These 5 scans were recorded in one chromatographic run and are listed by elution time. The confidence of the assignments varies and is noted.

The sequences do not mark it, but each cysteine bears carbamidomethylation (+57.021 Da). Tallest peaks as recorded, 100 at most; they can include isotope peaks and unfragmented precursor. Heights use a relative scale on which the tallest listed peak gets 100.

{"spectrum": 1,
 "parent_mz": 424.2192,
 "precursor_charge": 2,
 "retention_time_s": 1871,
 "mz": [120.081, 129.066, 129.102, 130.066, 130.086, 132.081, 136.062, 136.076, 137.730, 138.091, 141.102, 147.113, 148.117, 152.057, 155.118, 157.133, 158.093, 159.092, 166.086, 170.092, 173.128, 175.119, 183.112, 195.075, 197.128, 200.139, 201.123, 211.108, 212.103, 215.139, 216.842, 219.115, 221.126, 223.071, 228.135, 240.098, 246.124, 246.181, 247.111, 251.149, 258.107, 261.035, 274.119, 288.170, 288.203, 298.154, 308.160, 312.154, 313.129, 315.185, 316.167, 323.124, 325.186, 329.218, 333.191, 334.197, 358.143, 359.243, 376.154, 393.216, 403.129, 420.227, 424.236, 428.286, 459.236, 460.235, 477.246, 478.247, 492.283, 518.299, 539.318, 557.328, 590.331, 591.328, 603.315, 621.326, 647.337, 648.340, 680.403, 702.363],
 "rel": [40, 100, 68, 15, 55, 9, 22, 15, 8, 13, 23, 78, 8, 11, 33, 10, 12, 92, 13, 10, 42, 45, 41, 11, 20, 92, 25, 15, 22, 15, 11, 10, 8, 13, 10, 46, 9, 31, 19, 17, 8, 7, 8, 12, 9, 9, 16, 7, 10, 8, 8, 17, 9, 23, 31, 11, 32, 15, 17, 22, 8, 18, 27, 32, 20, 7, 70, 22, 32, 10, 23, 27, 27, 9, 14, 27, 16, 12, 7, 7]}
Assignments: {"129.10": "y(1)-H2O", "130.09": "y(1)-NH3", "147.11": "y(1)", "148.12": "y(1)+i", "159.09": "imm W", "240.10": "b(2)-H2O", "258.11": "b(2)", "316.17": "y(2)-NH3", "333.19": "y(2)", "334.20": "y(2)+i", "420.23": "y(3)", "459.24": "y(4)-H2O", "460.24": "y(4)-H2O+i", "477.25": "y(4)", "478.25": "y(4)+i", "590.33": "y(5)"}
First choice: EQIGSWK
Assignment confidence: high

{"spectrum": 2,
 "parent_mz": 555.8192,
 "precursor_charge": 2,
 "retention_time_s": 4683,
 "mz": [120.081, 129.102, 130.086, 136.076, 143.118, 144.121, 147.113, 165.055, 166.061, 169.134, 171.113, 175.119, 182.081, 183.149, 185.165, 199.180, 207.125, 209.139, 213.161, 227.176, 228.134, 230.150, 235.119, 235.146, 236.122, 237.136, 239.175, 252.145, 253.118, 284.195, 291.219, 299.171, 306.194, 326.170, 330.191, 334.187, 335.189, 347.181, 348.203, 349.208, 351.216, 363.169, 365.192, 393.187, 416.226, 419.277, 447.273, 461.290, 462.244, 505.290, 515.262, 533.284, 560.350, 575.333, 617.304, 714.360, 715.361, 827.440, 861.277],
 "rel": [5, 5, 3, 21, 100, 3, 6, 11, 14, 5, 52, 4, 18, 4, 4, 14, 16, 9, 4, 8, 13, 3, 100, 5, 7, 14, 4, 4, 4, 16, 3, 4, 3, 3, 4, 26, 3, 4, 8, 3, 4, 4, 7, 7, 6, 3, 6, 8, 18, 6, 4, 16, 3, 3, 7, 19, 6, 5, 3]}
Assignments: none made
First choice: none found

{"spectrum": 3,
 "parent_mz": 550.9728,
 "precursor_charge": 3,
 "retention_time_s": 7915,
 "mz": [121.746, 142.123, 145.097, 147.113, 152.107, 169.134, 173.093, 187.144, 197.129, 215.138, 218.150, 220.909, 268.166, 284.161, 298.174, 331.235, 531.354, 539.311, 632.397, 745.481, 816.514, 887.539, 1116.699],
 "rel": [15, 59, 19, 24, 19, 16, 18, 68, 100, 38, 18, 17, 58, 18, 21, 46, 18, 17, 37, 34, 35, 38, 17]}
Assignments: none made
First choice: no reliable match

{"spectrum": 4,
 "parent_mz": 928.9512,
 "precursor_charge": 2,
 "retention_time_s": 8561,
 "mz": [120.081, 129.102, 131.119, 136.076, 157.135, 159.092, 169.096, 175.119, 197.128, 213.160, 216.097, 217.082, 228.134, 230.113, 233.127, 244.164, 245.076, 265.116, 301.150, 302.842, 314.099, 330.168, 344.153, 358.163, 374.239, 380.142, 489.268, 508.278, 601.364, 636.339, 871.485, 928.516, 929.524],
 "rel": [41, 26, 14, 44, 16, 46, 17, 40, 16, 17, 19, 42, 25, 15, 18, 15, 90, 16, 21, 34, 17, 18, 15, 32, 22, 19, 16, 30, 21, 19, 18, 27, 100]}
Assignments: {"120.08": "imm F", "129.10": "y(1)-H2O", "136.08": "imm Y", "217.08": "a(2)", "228.13": "int VQ", "230.11": "int TQ", "245.08": "b(2)", "301.15": "int ATQ", "330.17": "a(3)", "358.16": "b(3)", "374.24": "y(3)", "489.27": "y(4)", "636.34": "y(5)"}
First choice: DELSELYATQAFDVQK
Assignment confidence: moderate

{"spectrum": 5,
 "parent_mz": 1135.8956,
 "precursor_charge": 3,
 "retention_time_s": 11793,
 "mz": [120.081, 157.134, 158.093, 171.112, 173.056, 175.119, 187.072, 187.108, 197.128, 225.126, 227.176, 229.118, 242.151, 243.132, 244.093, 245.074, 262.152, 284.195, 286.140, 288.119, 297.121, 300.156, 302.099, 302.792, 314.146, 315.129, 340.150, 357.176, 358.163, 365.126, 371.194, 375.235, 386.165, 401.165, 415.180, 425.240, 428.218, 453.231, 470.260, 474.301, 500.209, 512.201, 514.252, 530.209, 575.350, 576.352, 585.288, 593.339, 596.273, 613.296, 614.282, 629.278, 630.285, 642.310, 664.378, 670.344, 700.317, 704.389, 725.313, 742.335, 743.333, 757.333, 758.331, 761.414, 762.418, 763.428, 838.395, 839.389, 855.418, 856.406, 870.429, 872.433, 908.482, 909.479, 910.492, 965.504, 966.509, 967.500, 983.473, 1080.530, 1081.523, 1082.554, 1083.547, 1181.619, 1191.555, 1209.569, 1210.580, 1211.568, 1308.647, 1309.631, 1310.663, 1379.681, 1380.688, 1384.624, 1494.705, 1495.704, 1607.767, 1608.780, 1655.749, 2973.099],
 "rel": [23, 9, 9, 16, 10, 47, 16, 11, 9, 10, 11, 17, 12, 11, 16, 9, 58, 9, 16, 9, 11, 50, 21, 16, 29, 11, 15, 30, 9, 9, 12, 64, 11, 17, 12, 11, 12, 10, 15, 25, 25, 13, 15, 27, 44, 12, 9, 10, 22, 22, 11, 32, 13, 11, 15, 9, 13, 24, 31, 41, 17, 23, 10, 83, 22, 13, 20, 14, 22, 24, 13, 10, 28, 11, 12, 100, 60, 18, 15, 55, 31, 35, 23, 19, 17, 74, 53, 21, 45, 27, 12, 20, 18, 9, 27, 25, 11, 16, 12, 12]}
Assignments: none made
First choice: unassigned

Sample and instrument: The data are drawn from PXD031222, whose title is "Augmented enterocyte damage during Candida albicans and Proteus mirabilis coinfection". The study's record names Candida albicans and Proteus mirabilis HI4320. Sample conditions: strain: HI4320; medium: KBM cell culture medium; treatment: none (unconditioned medium); time: 5 h. The protein sample was treated with trypsin for digestion. Data acquired on Q Exactive HF.